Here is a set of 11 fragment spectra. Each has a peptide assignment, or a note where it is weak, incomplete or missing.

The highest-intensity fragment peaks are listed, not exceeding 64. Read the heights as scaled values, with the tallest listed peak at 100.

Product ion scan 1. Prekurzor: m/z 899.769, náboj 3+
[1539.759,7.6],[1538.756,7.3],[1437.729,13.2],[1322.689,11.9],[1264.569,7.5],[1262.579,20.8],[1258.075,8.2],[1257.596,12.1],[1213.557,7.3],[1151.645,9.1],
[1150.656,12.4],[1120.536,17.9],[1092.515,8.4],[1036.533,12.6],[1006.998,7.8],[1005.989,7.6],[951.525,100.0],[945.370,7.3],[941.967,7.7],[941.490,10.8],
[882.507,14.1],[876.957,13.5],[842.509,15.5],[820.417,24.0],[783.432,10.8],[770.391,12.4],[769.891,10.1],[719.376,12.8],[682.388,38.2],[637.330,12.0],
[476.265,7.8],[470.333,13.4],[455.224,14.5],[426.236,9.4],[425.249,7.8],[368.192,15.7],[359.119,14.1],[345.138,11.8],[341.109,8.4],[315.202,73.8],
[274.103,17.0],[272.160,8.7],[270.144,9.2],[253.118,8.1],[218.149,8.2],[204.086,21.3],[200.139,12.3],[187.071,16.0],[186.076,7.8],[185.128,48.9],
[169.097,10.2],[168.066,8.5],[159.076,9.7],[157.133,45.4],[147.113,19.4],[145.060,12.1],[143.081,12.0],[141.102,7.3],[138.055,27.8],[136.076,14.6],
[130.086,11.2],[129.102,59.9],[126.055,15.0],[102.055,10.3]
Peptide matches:
#1 IASGEGGDEELTTN(deam)GDAKPATPAAQPAK (0.98)
Explained intensity: 73%
Peak labels: imm(E) (102.055), y1-18 (129.102), y1-17 (130.086), internal PA-28 (141.102), internal AA (143.081), internal SG (145.060), y1 (147.113), a2 (157.133), internal AS (159.076), internal PA (169.097), b2 (185.128), internal GE (187.071), y2-18 (200.139), y2 (218.149), internal PAT (270.144), b3 (272.160), internal SGE (274.103), y3 (315.202), internal ASGE (345.138), internal EGGD (359.119), internal PAAQ (368.192), y4-18 (425.249), y4-17 (426.236), y10^2 (476.265), y7 (682.388), y15^2 (719.376), y16^2 (769.891), y16^2+i (770.391), y8 (783.432), y17^2 (820.417), y18^2 (876.957), y19^2 (941.490), b10 (945.370), y10 (951.525), y20^2 (1005.989), y23^2 (1120.536), y12 (1150.656), y25^2 (1213.557), y14 (1322.689), y15 (1437.729)

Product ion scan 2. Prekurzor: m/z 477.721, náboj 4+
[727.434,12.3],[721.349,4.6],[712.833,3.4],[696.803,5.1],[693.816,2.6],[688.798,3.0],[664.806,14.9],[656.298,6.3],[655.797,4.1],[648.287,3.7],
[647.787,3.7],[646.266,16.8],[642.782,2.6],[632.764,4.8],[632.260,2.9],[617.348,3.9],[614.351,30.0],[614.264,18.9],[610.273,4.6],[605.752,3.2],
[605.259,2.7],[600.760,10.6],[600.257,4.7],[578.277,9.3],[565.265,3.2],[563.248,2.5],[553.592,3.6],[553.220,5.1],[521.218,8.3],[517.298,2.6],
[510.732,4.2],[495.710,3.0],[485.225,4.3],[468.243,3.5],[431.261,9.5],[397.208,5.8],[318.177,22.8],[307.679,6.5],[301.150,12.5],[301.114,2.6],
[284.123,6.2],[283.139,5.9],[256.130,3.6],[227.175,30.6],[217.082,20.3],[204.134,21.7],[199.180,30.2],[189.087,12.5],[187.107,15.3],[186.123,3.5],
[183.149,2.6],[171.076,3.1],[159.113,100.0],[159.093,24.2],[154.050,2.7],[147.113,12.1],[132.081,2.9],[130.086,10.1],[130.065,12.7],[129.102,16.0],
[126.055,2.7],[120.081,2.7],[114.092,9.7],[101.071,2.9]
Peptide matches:
#1 SVSELPIM(ox)HQDWLNGK, carrying a calcium ion in place of two protons (+37.947 Da) at an undetermined site (0.80)
#2 SVSELPIMH(ox)QDWLNGK with a calcium ion in place of two protons (+37.947 Da) (unlocalised) (0.05)
#3 anything else (0.15)
Localization is not certain.
Peak labels under the best match: imm(Q) (101.071), y1-18 (129.102), y1-17 (130.086), y1 (147.113), imm(W) (159.093), a2 (159.113), y2-18 (186.123), b2 (187.107), internal SE-28 (189.087), y2 (204.134), internal SE (217.082), b3-18 (256.130), y3-17 (301.150), y3 (318.177), y4 (431.261), b11^2 (646.266), y11-64^2 (664.806), y11^2 (696.803)

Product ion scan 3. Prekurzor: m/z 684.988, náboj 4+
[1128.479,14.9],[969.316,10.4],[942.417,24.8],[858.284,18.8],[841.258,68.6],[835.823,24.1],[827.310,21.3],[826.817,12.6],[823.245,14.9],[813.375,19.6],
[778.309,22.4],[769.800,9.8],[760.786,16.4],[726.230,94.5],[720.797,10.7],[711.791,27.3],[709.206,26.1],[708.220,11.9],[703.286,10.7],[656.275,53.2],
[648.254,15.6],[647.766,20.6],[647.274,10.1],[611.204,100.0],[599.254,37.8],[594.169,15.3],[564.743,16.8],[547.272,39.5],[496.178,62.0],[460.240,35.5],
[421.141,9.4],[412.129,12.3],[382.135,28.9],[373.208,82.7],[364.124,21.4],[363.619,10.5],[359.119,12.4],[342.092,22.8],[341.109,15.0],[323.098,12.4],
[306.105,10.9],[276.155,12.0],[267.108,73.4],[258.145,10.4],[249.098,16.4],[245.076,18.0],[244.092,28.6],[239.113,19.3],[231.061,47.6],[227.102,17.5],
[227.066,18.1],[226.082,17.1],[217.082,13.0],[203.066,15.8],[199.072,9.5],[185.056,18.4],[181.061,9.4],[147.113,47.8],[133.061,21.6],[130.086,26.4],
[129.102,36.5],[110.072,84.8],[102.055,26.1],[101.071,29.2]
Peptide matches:
#1 HEDNDDDQDDENS(ph)GEEEHSSPEK (0.99)
Explained intensity: 84%
Peak labels: imm(Q) (101.071), imm(E) (102.055), imm(H) (110.072), y1-18 (129.102), y1-17 (130.086), y1 (147.113), internal DD-28 (203.066), internal ED-28 (217.082), internal ED-18 (227.066), internal PE (227.102), internal DD (231.061), a2 (239.113), internal DQ (244.092), internal ED (245.076), b2-18 (249.098), y2-18 (258.145), b2 (267.108), y2 (276.155), b5^2 (306.105), internal EDN-18 (341.109), internal EDN (359.119), b6^2 (363.619), b3-18 (364.124), y3 (373.208), b3 (382.135), b7-18^2 (412.129), y4 (460.240), b4 (496.178), y5 (547.272), y10^2 (564.743), y11-98^2 (599.254), b5 (611.204), y12-98^2 (656.275), b6-18 (708.220), b6-17 (709.206), y13-98^2 (720.797), b6 (726.230), y13-18^2 (760.786), y14-98^2 (778.309), y7 (813.375), b7-18 (823.245), y15-98^2 (835.823), b7 (841.258), y8 (942.417), b8 (969.316), y10 (1128.479)

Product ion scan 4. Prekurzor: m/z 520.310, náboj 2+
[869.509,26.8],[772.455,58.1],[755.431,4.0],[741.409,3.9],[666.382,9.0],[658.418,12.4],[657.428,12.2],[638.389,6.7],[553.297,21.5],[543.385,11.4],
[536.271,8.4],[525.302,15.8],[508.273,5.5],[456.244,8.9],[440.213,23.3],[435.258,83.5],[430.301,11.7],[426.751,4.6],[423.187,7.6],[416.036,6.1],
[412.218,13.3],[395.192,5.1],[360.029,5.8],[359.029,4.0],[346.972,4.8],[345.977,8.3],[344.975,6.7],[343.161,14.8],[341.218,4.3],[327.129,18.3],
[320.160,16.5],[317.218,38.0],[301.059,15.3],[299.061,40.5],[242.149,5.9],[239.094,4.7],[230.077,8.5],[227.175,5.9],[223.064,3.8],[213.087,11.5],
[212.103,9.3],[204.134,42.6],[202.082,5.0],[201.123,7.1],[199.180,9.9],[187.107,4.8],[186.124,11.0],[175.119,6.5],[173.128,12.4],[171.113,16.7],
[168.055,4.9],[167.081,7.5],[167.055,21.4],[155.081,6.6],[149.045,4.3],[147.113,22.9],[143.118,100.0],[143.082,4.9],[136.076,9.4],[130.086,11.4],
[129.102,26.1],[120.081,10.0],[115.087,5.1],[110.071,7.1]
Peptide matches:
#1 GIPN(deam)NLILGK (0.70)
#2 GIPNN(deam)LILGK (0.30)
Localization is not certain.
Peak labels under the best match: y1-18 (129.102), y1-17 (130.086), a2 (143.118), y1 (147.113), b2 (171.113), y2-18 (186.124), y2-17 (187.107), internal LI-28 (199.180), internal N(deam)N-28 (202.082), y2 (204.134), internal PN(deam) (213.087), internal LI (227.175), internal N(deam)N (230.077), y3 (317.218), internal PN(deam)N (327.129), internal NLI (341.218), internal N(deam)NL (343.161), y4 (430.301), y8^2 (435.258), internal IPN(deam)N (440.213), internal N(deam)NLI (456.244), y5 (543.385), internal PN(deam)NLI (553.297), y6 (657.428), internal PN(deam)NLIL (666.382), y7-17 (755.431), y7 (772.455), y8 (869.509)

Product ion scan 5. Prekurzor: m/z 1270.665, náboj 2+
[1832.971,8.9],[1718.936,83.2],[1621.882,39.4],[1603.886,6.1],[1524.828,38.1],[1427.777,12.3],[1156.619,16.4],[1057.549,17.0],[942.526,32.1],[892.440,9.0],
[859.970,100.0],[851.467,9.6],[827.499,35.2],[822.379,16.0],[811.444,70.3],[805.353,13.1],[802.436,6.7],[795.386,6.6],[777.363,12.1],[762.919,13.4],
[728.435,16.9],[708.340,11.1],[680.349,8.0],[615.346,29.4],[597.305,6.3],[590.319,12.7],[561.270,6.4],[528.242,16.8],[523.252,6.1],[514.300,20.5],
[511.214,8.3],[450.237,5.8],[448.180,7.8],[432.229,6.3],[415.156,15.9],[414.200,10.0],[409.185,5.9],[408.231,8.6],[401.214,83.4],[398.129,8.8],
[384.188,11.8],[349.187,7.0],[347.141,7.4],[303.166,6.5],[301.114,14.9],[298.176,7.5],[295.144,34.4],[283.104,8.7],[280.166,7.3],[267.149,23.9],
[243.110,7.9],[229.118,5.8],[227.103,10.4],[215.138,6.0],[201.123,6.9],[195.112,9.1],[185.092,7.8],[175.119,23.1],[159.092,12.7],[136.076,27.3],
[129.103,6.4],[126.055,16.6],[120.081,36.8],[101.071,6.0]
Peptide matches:
#1 FFLN(deam)GQNPPPGTIVDDVITLPER (0.90)
Explained intensity: 79%
Peak labels: imm(Q) (101.071), imm(F) (120.081), y1 (175.119), internal PP (195.112), internal LN(deam)-28 (201.123), internal TI (215.138), internal PE (227.103), internal LN(deam) (229.118), internal QN (243.110), a2 (267.149), b2 (295.144), internal N(deam)GQ (301.114), internal PPPG (349.187), y3-17 (384.188), y3 (401.214), b3 (408.231), internal LN(deam)GQ (414.200), internal N(deam)GQN (415.156), internal PPPGT (450.237), y4 (514.300), b4 (523.252), y5 (615.346), b6 (708.340), y6 (728.435), y14^2 (762.919), y15-18^2 (802.436), b7-17 (805.353), y15^2 (811.444), b7 (822.379), y7 (827.499), y16^2 (859.970), y8 (942.526), y9 (1057.549), y10 (1156.619), y13 (1427.777), y14 (1524.828), y15 (1621.882), y16 (1718.936), y17 (1832.971)

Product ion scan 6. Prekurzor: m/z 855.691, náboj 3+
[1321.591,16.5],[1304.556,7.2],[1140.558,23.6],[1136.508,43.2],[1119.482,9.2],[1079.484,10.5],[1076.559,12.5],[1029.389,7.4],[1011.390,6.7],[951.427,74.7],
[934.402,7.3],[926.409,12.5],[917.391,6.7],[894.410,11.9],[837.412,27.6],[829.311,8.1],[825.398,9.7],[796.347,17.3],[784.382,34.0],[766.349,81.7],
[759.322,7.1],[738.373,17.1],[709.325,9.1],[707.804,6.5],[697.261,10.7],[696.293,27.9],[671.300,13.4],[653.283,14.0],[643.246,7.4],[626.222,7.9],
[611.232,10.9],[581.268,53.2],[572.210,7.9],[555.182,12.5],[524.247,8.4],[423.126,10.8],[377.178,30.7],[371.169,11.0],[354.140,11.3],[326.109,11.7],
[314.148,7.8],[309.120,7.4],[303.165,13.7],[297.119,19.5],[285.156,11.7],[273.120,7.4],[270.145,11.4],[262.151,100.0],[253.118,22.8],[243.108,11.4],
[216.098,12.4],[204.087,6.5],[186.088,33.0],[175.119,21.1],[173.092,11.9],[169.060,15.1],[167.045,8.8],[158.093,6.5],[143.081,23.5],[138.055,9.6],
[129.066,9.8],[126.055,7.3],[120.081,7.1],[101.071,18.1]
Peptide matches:
#1 GGGGN(deam)NNAADAESQGQGQGQGQGFDSR (0.55)
#2 GGGGNN(deam)NAADAESQGQGQGQGQGFDSR (0.20)
#3 GGGGNNN(deam)AADAESQGQGQGQGQGFDSR (0.15)
Localization is not certain.
Peak labels under the best match: imm(Q) (101.071), imm(F) (120.081), internal AA (143.081), y1-17 (158.093), y1 (175.119), internal NA (186.088), internal SQ (216.098), internal GQG (243.108), y2 (262.151), internal SQG (273.120), internal QGQ (314.148), b5-18 (326.109), internal NNAA (371.169), y3 (377.178), y4 (524.247), b7-17 (555.182), b7 (572.210), y5 (581.268), b8-17 (626.222), b8 (643.246), b9-17 (697.261), y6 (709.325), y7 (766.349), b10 (829.311), y8 (894.410), y18-18^2 (917.391), y9-17 (934.402), y9 (951.427), b12 (1029.389), y10 (1079.484), y11-17 (1119.482), y11 (1136.508), y13-17 (1304.556), y13 (1321.591)

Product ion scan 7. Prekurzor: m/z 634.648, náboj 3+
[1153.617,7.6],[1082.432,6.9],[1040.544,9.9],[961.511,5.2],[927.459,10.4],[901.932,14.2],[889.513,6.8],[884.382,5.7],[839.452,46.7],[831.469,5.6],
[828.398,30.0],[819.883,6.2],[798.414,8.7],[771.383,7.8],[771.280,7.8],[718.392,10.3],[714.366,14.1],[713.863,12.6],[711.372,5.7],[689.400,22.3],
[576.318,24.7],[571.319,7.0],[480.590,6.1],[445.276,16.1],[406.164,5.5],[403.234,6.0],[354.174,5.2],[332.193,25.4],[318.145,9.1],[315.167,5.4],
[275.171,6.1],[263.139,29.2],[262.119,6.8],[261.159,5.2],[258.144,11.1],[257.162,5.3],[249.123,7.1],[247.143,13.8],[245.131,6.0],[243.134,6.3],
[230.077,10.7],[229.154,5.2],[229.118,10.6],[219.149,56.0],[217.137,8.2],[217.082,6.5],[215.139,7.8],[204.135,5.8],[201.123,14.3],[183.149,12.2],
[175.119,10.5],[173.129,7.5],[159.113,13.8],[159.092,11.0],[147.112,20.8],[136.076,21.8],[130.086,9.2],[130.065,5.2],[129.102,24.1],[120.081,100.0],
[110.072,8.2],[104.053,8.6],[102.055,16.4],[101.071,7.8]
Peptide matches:
#1 VFNDSGEIESIIMLGQK and a sodium ion in place of a proton (+21.982 Da), position not fixed by the fragments (0.90)
Peak labels: imm(Q) (101.071), imm(E) (102.055), imm(M) (104.053), imm(F) (120.081), y1-18 (129.102), y1-17 (130.086), y1 (147.112), internal SI-28 (173.129), internal SI (201.123), internal IE-28 (215.139), internal ES (217.082), internal IM-28 (217.137), a2 (219.149), internal ND (230.077), internal IE (243.134), internal IM (245.131), b2 (247.143), y2-18 (257.162), y2-17 (258.144), internal FN (262.119), y2 (275.171), y3-17 (315.167), y3 (332.193), y4 (445.276), y5 (576.318), y6 (689.400), y13^2 (713.863), y13^2+i (714.366), y14^2 (771.383), y15-17^2 (819.883), y15^2 (828.398), b8 (884.382), y8 (889.513), y16^2 (901.932), b10-18 (1082.432)

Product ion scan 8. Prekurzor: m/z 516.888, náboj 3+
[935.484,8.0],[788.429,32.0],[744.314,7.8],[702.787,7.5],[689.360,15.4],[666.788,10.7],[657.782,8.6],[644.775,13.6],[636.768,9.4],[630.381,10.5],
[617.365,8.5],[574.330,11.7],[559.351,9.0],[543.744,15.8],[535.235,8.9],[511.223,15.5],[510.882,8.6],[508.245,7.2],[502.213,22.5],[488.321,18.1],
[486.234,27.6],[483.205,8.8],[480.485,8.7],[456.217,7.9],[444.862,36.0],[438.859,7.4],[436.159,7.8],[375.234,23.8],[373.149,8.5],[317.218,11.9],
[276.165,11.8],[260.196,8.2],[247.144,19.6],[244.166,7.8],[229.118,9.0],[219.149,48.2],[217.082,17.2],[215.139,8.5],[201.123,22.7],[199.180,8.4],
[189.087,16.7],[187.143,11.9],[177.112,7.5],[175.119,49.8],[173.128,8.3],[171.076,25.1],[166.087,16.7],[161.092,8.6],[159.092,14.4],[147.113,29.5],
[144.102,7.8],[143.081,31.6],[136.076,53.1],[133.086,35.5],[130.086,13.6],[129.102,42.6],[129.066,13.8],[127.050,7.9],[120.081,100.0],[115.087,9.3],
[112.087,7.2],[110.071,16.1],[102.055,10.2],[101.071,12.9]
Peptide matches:
#1 TDSDDFVNELVTR, carrying a calcium ion in place of two protons (+37.947 Da) at an undetermined site (0.90)
Peak labels: imm(E) (102.055), imm(R-17) (112.087), imm(F) (120.081), y1 (175.119), a2 (189.087), b2 (217.082), y2 (276.165), y3 (375.234), y11^3 (444.862), y12^3 (483.205), y4 (488.321), parent-18^3 (510.882), y5 (617.365), y11-18^2 (657.782), y11^2 (666.788)

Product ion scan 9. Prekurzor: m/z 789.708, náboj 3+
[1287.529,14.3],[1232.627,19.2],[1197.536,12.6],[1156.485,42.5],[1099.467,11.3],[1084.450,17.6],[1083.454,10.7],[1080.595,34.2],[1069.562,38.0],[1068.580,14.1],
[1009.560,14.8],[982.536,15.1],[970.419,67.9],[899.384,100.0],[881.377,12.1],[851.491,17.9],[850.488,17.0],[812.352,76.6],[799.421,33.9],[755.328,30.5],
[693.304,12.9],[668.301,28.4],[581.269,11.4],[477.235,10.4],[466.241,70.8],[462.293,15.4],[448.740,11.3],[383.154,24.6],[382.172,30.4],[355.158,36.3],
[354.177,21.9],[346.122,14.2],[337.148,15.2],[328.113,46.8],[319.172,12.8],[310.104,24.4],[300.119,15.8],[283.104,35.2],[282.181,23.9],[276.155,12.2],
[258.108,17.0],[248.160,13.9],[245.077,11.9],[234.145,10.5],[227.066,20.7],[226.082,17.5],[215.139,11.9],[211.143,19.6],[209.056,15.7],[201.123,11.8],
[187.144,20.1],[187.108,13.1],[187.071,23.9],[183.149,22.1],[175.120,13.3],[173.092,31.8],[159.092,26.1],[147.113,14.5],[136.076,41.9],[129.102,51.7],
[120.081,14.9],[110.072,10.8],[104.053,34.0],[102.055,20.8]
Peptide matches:
#1 LK(cm)AEDLAPLAMGEASGSSDFGSR (0.65)
#2 anything else (0.35)
Peak labels: imm(E) (102.055), imm(M) (104.053), imm(F) (120.081), y1 (175.120), internal PL-28 (183.149), internal GE (187.071), internal PL (211.143), internal ED-18 (227.066), internal ED (245.077), internal GEA (258.108), b2-18 (282.181), y3 (319.172), b8^2 (448.740), y4 (466.241), y5 (581.269), y6 (668.301), y7 (755.328), b7 (799.421), y8 (812.352), y9-18 (881.377), y9 (899.384), y10 (970.419), b9 (1009.560), b10 (1080.595), y11 (1099.467), y12 (1156.485), y13 (1287.529)

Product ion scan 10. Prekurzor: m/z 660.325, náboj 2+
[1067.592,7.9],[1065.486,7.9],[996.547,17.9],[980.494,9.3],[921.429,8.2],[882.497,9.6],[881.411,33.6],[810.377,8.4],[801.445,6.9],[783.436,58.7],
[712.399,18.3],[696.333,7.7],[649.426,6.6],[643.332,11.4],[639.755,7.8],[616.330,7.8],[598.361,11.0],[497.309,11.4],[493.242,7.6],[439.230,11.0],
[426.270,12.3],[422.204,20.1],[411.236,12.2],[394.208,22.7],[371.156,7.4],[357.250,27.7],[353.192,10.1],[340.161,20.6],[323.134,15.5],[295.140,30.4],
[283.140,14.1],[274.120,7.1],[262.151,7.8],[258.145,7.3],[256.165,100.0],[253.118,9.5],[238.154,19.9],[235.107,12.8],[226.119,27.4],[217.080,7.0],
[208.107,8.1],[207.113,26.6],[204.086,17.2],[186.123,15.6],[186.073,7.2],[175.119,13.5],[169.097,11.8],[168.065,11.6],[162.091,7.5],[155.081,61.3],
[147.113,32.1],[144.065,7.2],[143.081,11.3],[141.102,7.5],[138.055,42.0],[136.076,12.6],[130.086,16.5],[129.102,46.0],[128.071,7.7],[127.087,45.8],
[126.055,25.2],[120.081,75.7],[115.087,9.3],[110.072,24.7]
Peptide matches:
#1 GPANVANTAS(ph)PLK (0.90)
Explained intensity: 48%
Peak labels: a2 (127.087), y1-18 (129.102), y1-17 (130.086), internal PA-28 (141.102), y1 (147.113), b2 (155.081), internal PA (169.097), b3-18 (208.107), b3 (226.119), internal PAN (283.140), b4-17 (323.134), b4 (340.161), y3 (357.250), a5 (411.236), b5-17 (422.204), y4-98 (426.270), b5 (439.230), b6-17 (493.242), y5-98 (497.309), y6-98 (598.361), y6 (696.333), y7-98 (712.399), y8-98 (783.436), y7 (810.377), y8 (881.411), y9-98 (882.497), y10-98 (996.547), y11-98 (1067.592)

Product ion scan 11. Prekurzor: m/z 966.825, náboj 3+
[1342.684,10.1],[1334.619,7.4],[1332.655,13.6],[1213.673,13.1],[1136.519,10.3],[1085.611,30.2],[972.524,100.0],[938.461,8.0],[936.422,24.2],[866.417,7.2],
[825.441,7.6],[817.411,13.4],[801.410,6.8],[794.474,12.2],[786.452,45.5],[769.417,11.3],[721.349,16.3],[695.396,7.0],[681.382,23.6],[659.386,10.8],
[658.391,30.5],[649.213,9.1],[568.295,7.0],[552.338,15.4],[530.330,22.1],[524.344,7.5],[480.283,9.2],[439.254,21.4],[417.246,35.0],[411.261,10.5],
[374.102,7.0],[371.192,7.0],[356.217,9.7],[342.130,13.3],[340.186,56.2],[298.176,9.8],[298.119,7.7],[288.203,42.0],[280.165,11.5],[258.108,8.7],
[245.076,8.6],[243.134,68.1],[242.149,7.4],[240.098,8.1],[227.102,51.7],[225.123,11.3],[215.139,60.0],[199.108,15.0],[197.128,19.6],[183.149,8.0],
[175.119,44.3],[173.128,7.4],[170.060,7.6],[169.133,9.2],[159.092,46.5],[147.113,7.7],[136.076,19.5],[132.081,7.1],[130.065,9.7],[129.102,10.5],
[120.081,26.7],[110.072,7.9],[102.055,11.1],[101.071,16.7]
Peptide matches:
#1 ELLPELVLEQM(ox)DEEQIWQQLEIR isolated at M+1 (0.95)
Explained intensity: 69%
Peak labels: imm(Q) (101.071), a1 (102.055), imm(W) (159.092), y1 (175.119), internal PE-28 (199.108), a2 (215.139), b2-18 (225.123), internal PE (227.102), internal EQ-18 (240.098), internal QI (242.149), b2 (243.134), internal DE (245.076), internal EQ (258.108), y2 (288.203), internal LPE (340.186), b3 (356.217), internal LEQ (371.192), y3 (417.246), internal PELV (439.254), y4 (530.330), internal PELVL (552.338), y5 (658.391), internal PELVLE (681.382), b6 (695.396), y6-17 (769.417), y6 (786.452), b7 (794.474), y7 (972.524), y8 (1085.611), y9 (1213.673)

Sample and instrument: Organism of origin: Drosophila melanogaster. Proteins were digested with trypsin. The mass spectrometer used was Q Exactive, with HCD as the fragmentation method.